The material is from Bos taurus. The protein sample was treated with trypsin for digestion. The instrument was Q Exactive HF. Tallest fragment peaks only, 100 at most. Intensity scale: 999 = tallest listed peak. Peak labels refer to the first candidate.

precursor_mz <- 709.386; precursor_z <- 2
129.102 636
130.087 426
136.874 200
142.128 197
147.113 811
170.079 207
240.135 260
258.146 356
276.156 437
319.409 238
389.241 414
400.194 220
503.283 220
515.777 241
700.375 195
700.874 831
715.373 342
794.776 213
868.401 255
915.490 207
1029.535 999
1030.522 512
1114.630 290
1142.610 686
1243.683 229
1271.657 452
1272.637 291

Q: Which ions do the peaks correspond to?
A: y1-H2O+ (129.102), y1-NH3+ (130.087), y1+ (147.113), y2-H2O+ (258.146), y2+ (276.156), y3+ (389.241), b3+ (400.194), y4+ (503.283), precursor-H2O++ (700.375), precursor-NH3++ (700.874), b6+ (715.373), b8+ (915.490), b9+ (1029.535), b10+ (1142.610), b11+ (1271.657)

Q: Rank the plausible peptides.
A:
1. RNETLTSLNLEK: high